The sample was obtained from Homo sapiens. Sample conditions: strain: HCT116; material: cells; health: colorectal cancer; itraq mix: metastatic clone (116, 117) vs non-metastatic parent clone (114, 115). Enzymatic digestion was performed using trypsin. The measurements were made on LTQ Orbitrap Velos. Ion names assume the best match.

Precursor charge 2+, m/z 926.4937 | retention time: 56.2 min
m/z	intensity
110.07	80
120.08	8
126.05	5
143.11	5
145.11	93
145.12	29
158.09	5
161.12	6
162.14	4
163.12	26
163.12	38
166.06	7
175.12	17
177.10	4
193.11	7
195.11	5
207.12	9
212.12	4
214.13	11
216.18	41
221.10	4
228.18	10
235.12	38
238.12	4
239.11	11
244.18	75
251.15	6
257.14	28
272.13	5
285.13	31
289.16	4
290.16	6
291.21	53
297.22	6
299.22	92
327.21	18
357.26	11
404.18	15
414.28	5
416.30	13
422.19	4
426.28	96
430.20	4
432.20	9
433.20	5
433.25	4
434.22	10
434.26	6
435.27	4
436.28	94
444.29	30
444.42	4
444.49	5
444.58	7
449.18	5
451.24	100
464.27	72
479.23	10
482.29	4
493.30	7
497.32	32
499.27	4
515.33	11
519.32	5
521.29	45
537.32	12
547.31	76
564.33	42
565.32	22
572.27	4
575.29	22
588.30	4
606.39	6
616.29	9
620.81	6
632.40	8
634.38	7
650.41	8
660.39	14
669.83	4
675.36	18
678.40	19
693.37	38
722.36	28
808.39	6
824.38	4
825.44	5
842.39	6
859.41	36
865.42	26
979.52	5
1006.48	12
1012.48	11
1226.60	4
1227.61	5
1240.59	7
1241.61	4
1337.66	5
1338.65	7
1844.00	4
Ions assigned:
110.07,imm(H)
120.08,imm(F)
158.09,y1-NH3
175.12,y1
216.18,a1
244.18,b1
272.13,y2-NH3
289.16,y2
357.26,b2
416.30,a3
422.19,HFH internal
426.28,b3-H2O
430.20,y7++
432.20,FHF internal
444.29,b3
479.23,PPHF internal
497.32,b4-H2O
515.33,b4
572.27,y9++
575.29,y5
620.81,y10++
722.36,y6
842.39,y7-NH3
859.41,y7
1006.48,y8
1240.59,y10
Call: [iTRAQ4plex]-VLSAPPHFHFGQTNR
Reliability: near certain, 99%
Formula: C82[13C]3H126N25[15N]O21; Share of listed intensity explained: 30%; Cleavages seen: 12 of 14; Protein's organism: Homo sapiens; Neutral mass: 1850.973 Da